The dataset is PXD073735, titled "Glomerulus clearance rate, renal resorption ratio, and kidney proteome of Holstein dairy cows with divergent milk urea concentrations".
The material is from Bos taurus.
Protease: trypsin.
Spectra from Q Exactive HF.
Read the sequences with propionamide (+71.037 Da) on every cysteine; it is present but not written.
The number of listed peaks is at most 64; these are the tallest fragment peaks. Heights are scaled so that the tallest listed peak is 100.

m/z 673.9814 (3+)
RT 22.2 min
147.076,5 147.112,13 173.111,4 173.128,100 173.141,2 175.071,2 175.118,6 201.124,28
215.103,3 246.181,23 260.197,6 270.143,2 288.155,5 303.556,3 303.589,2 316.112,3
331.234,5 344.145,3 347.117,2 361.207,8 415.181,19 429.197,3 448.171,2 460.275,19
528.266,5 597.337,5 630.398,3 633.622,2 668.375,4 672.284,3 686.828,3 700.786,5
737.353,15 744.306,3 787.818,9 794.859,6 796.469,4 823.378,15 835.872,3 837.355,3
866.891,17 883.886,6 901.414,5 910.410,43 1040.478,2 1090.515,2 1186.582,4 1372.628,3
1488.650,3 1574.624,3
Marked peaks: 147.112: y1+ +K | 246.181: y2+ +V | 361.207: y3+ +D | 460.275: y4+ +V | 597.337: y5+ +H | 668.375: y6+ +A | 796.469: y7+ +K | 1186.582: y10+ +CTD | 686.828: y12++ +GE | 737.353: y13++ +T | 794.859: y14++ +D | 823.378: y15++ +G | 866.891: y16++ +S | 910.410: y17++ +S | 201.124: b2+ +SL | 288.155: b3+ +S | 901.414: y17-H2O++ | 270.143: b3-H2O+ | 173.128: a2+ | 147.076: internal SS-CO | 175.071: internal SS | 215.103: internal VD | 347.117: internal SSGD
Leading candidate: SLSSGDTGECTDKAHVDVK
Conf.: 0.99
Chemical formula: C81H134N24O34S
Theoretical neutral mass: 2018.9215 Da
Matched intensity: 75%
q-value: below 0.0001